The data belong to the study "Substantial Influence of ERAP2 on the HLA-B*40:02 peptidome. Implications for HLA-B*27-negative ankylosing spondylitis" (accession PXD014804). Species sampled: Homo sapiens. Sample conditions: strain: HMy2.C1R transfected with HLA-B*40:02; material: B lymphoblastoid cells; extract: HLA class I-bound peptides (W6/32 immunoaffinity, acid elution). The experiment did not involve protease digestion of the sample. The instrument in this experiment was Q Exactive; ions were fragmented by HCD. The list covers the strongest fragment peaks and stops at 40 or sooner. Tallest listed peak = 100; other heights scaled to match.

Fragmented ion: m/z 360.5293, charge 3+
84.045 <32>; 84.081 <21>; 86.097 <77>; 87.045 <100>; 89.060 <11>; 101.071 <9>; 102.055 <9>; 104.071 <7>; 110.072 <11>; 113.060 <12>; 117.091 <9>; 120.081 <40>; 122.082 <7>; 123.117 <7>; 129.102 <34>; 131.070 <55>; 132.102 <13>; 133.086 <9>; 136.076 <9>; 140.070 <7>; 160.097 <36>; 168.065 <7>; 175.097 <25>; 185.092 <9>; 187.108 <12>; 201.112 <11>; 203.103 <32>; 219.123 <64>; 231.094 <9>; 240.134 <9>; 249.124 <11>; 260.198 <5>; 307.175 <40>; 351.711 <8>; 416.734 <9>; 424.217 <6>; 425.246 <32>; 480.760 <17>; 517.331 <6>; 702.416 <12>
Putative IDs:
- TEFGQKEKL (confident)
Modified residues: none | Elemental formula: C48H78N12O16 | Calculated mass: 1078.5659 Da | Error: +0.2 ppm | Order not fixed by the main ion series: T1-E2, G4-Q5, K6-E7
Annotated peaks: 86.097 = imm. L/I | 120.081 = imm. F | 84.045 = imm. E-H2O | 203.103 = a(2) | 425.246 = y(7)²⁺ | 84.081 = imm. K-NH3 | 480.760 = y(8)-H2O²⁺ | 132.102 = y(1) | 702.416 = y(6) | 416.734 = y(7)-NH3²⁺ | 102.055 = imm. E | 231.094 = b(2) | 101.071 = imm. Q | 351.711 = y(6)²⁺ | 517.331 = y(4) | 260.198 = y(2)